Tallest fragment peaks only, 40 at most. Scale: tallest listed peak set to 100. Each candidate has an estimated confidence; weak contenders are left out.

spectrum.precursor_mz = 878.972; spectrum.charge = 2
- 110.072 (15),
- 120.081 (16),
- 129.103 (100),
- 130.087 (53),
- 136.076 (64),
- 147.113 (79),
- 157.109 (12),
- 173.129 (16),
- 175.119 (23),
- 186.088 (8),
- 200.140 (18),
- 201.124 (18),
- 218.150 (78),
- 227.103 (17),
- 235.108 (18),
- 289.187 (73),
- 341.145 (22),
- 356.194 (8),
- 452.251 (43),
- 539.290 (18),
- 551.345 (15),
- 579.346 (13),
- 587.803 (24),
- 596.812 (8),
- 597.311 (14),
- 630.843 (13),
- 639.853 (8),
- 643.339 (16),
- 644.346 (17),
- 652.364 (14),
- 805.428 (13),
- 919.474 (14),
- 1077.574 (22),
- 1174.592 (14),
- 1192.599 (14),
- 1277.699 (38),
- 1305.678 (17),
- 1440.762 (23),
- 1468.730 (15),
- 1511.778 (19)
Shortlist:
1. RFKFPENSVSLYAAK [firm, 99%]
Formula: C82H125N21O22
Share of listed intensity explained: 81%
What each peak is: 147.11 -> y1, 218.15 -> y2, 289.19 -> y3, 452.25 -> y4, 652.36 -> y6, 579.35 -> b4, 805.43 -> b6, 919.47 -> b7, 1192.60 -> b10, 596.81 -> b10++, 1305.68 -> b11, 1468.73 -> b12, 129.10 -> y1-H2O, 130.09 -> y1-NH3, 200.14 -> y2-H2O, 201.12 -> y2-NH3, 1174.59 -> b10-H2O, 587.80 -> b10-H2O++, 644.35 -> b11-H2O++, 551.35 -> a4, 1277.70 -> a11, 1440.76 -> a12, 227.10 -> internal PE, 235.11 -> internal YA, 341.15 -> internal PEN, 120.08 -> Imm-F, 136.08 -> Imm-Y

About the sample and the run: Species sampled: Neurospora crassa. Experimental condition: strain: FGSC 2489; genotype: wild type; medium: Vogel's salts, pre-grown on 2% sucrose; treatment: D-xylose; dose: 2 mM; time: 2 minute. The digesting enzyme was trypsin. Data were collected on Q Exactive.